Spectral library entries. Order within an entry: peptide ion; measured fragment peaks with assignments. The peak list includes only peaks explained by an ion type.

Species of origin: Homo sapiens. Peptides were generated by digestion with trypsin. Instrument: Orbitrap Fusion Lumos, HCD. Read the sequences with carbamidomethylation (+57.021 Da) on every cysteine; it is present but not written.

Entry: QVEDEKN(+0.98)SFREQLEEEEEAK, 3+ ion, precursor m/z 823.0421
120.08 44 immonium F
129.10 100 y1-H2O
130.09 43 y1-NH3
147.11 67 y1
200.14 80 a2
201.12 14 y2-NH3
210.12 21 b2-H2O
211.11 16 b2-NH3
218.15 60 y2
228.13 15 b2
241.08 11 int EE-H2O
245.08 22 int ED
259.09 13 int EE
329.18 18 a3
339.16 10 b3-H2O
347.19 12 y3
454.19 14 b4-H2O
455.18 14 b4-NH3
476.23 13 y4
605.27 10 y5
711.33 13 b6-H2O
734.33 11 y6
812.38 36 y13++
817.05 30 prec-H2O+++
817.37 66 prec-NH3+++
827.35 13 b7-NH3
861.38 12 y14-NH3++
863.37 10 y7
869.89 42 y14++
923.42 14 b15-NH3++
933.95 12 y15++
987.45 11 b16-H2O++
998.46 10 y16++
1111.49 11 y18-H2O++
1116.50 10 b18-H2O++
1116.98 14 b18-NH3++
1120.51 19 y18++
Certainty: very strong, 99%

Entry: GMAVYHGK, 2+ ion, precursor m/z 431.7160
110.07 84 immonium H
129.10 30 y1-H2O
130.09 8 y1-NH3
136.08 21 immonium Y
143.12 26 int AV-CO
147.11 12 y1
161.07 100 a2
171.11 8 int AV
175.09 3 int MA-CO
186.12 4 y2-H2O
189.07 68 b2
195.09 16 int HG
203.08 4 int MA
204.13 23 y2
260.11 22 b3
273.13 12 int YH-CO
301.13 38 int YH
323.18 9 y3-H2O
337.69 4 y6++
341.19 66 y3
358.15 7 int YHG
400.20 15 int VYH
471.23 16 int AVYH
486.24 4 y4-H2O
504.26 46 y4
603.32 25 y5
674.36 65 y6
Certainty: very strong, 99%

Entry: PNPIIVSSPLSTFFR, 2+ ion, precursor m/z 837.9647
120.08 43 immonium F
167.08 15 int SP-H2O
173.13 16 int LS-CO
175.12 20 y1
183.15 52 int PI-CO
184.11 12 a2
185.09 7 int SP
195.08 10 b2-NH3
201.12 16 int LS
211.14 57 int PI
212.10 100 b2
292.13 8 b3-NH3
309.16 28 b3
324.23 27 int PII
325.19 13 int NPI
394.25 9 a4
405.21 12 b4-NH3
422.24 32 b4
423.30 7 int PIIV
535.32 10 b5
867.47 38 y7
1041.54 84 y9
1140.61 92 y10
1253.69 68 y11
1366.79 10 y12
1367.79 13 y12 13C
1463.83 40 y13
Certainty: very strong, 99%